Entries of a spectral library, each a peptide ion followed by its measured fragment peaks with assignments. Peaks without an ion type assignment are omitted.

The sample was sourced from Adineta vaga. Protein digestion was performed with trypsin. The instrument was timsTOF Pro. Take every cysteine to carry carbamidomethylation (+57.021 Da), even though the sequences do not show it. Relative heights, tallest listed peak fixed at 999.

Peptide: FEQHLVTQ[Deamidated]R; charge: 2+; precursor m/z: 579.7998
277.1205 58 b2
350.2214 73 internal HLV
377.7183 121 y6 2+
405.2107 223 y3
432.7374 124 y7-H2O 2+
433.2312 160 y7-NH3 2+
441.7446 73 y7 2+
487.2505 55 y4-NH3
497.2621 95 y8-H2O 2+
504.2798 472 y4
506.2698 138 y8 2+
514.2411 139 a4
542.2293 152 b4
571.2880 210 precursor-NH3 2+
617.3604 999 y5
627.3235 81 a5
655.3179 160 b5
754.3842 76 b6
754.4193 575 y6
882.4818 390 y7
1011.5175 100 y8
Confidence: 0.95